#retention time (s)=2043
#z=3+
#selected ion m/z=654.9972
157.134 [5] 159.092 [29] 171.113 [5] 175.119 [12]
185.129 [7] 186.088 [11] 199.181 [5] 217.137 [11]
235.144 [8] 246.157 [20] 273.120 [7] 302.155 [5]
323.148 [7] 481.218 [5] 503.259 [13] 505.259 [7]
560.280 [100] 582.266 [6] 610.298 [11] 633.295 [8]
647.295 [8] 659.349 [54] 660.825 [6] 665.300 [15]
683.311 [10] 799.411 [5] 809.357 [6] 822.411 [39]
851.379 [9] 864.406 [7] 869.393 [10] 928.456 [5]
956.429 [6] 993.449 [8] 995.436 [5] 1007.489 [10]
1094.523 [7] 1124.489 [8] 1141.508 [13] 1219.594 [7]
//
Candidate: GIMIIDTPGHESFYNLR - 0.90
Elemental formula: C88H135N23O26S
Intensity explained: 18%
Backbone bonds with an ion: 7 of 16
Precursor neutral mass: 1961.970 Da
Labelled peaks: y14-H2O++ (822.411) | y1 (175.119) | y10++ (610.298) | y10 (1219.594) | y11++ (660.825) | y6 (799.411) | b3 (302.155) | y7 (928.456) | b2 (171.113)
Probable second peptide in the scan: NAHSATTWSGQYVGGAEAR, charge 3, m/z 654.98; its peaks: b2 (186.088) | y2 (246.157) | b3 (323.148) | b5 (481.218) | y5 (503.259) | y6 (560.280) | b6 (582.266) | y7 (659.349) | b7 (683.311) | b8 (869.393) | b9 (956.429) | y10 (1007.489) | y11 (1094.523) | b11 (1141.508)

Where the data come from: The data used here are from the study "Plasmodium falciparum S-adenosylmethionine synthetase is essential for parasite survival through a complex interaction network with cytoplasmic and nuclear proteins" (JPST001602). Sample conditions: organism: Plasmodium falciparum; strain: NF54; extract: streptavidin pull-down of biotinylated proteins; method: nanoLC-MS/MS Orbitrap Exploris 480 DDA positive mode. Peptides were generated by digestion with trypsin. Fragmentation technique: HCD.